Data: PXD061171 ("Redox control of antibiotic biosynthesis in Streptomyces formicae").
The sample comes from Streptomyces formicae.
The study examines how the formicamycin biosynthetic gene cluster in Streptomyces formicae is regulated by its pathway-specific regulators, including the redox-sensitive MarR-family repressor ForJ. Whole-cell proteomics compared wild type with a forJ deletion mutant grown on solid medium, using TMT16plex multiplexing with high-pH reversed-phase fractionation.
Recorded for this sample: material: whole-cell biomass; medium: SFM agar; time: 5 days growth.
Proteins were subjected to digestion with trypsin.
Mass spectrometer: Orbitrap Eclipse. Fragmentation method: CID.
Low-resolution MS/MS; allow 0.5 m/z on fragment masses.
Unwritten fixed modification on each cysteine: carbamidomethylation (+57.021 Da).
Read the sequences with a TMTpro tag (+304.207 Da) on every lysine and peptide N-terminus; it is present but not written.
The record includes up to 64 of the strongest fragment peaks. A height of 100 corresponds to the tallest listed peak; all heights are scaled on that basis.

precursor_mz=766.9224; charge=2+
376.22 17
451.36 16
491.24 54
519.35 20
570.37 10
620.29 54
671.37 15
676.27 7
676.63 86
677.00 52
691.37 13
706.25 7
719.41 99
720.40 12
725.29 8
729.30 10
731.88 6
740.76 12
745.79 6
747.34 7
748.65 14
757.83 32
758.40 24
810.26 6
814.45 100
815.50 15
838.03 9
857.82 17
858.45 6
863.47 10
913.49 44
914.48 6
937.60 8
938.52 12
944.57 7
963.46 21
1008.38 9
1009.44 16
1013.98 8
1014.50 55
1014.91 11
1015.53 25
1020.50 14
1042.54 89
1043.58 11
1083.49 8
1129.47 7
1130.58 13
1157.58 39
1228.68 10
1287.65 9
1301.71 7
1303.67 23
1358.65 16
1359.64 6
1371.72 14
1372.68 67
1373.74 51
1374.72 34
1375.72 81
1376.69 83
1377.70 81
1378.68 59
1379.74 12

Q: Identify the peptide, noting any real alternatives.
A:
* ADEVPFGPAVAR - 99%

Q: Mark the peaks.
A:
mz,ion
376.22,b1+
491.24,b2+
570.37,y6+
620.29,b3+
691.37,a4+
719.41,b4+
720.40,b4+ isotope
757.83,precursor-H2O++
814.45,y8+
815.50,y8+ isotope
913.49,y9+
914.48,y9+ isotope
963.46,b6+
1020.50,b7+
1042.54,y10+
1043.58,y10+ isotope
1157.58,y11+
1287.65,b10+
1358.65,b11+
1359.64,b11+ isotope

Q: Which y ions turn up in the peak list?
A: y6, y8, y9, y10 and y11.

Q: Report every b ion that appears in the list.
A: b1, b2, b3, b4, b6, b7, b10 and b11.

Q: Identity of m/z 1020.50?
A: Ion b7+ is the peak at m/z 1020.50: the first 7 residues (ADEVPFG), charge 1+.

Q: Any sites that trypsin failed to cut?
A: Missed sites: 0.